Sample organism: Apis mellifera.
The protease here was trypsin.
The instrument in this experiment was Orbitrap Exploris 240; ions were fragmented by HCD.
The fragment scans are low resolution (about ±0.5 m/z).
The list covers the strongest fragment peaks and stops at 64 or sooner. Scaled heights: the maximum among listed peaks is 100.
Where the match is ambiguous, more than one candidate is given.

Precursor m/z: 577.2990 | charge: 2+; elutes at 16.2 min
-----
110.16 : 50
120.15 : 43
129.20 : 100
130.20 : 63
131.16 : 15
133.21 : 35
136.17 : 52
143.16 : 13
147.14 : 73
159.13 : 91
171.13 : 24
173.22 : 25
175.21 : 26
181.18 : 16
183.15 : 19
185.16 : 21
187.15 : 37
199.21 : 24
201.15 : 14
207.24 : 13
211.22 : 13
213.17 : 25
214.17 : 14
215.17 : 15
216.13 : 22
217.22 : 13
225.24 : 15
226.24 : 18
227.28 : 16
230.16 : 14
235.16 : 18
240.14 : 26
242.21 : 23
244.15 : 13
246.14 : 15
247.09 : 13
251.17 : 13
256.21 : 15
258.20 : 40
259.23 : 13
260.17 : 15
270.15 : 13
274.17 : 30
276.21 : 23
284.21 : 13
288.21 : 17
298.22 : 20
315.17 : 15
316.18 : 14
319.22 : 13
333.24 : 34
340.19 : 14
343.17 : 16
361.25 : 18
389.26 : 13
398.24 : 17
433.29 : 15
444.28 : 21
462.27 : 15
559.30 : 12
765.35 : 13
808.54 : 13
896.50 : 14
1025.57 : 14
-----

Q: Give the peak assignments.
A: y1 (147.14); y2 (276.21); y3 (389.26); y8 (896.50); y9 (1025.57); b2 (258.20); b3 (315.17); b5(2+) (274.17); b7 (765.35); y1-18 (129.20); b2-18 (240.14); b3-17 (298.22); a2 (230.16); imm(F) (120.15)

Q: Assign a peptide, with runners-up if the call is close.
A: KEGMTAFIEK (prob. 0.99)

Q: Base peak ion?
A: m/z 129.20 is assigned as y1-18, that is, the last residue (K), charge 1+ after loss of water.

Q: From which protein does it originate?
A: Probable enoyl-CoA hydratase, mitochondrial (409150, A0A7M7G0I9), residues 278 to 287.

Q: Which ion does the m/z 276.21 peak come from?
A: At m/z 276.21 the ion is y2, which denotes the last 2 residues (EK), charge 1+.

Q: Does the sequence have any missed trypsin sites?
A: Number missed: 1, directly after K1.